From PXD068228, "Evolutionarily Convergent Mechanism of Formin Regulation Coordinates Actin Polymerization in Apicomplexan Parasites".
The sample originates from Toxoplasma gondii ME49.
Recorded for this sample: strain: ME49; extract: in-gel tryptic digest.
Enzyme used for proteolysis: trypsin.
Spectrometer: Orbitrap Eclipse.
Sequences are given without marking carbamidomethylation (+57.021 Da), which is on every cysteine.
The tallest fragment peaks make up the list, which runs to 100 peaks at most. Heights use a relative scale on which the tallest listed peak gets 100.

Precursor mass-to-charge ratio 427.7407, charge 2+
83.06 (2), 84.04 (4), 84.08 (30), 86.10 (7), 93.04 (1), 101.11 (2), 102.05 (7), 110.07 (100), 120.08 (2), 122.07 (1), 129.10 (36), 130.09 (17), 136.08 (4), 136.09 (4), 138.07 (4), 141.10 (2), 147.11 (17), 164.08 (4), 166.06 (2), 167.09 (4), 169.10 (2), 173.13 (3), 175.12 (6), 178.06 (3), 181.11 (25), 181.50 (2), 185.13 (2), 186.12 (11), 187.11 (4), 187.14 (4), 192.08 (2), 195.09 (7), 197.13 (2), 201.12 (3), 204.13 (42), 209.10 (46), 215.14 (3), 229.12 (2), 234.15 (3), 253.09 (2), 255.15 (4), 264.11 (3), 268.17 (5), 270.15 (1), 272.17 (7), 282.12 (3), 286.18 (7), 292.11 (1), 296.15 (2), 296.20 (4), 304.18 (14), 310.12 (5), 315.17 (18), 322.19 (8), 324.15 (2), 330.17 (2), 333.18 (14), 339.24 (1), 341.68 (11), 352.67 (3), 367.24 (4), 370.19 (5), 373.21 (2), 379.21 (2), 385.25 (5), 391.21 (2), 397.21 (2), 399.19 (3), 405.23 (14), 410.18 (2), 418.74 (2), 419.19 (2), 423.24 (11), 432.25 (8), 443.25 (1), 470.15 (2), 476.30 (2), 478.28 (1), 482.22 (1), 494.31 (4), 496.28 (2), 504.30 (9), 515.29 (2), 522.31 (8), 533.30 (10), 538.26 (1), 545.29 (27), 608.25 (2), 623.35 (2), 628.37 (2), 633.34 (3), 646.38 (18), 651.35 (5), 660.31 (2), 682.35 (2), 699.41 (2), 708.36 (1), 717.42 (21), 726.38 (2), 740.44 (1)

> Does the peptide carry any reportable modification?
No, none.

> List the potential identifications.
HALTVEGK
Assignment confidence: 99%
Also possible: -

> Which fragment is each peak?
mz,ion
84.04,imm E-H2O
84.08,imm K-NH3
86.10,imm L/I
101.11,imm K
102.05,imm E
110.07,imm H
129.10,y1-H2O
130.09,y1-NH3
147.11,y1
173.13,internal-TV-CO
181.11,a2
185.13,internal-AL
186.12,y2-H2O
187.11,y2-NH3
187.14,internal-LT-CO
197.13,internal-LT-H2O
201.12,internal-TV
204.13,y2
209.10,b2
215.14,internal-LT
229.12,internal-VE
268.17,internal-ALT-H2O
286.18,internal-ALT
304.18,b3-H2O
315.17,y3-H2O
322.19,b3
330.17,internal-TVE
333.18,y3
405.23,b4-H2O
418.74,parent-H2O++
423.24,b4
432.25,y4
443.25,internal-LTVE
494.31,a5
504.30,b5-H2O
515.29,y5-H2O
522.31,b5
533.30,y5
623.35,a6
628.37,y6-H2O
633.34,b6-H2O
646.38,y6
651.35,b6
699.41,y7-H2O
708.36,b7
717.42,y7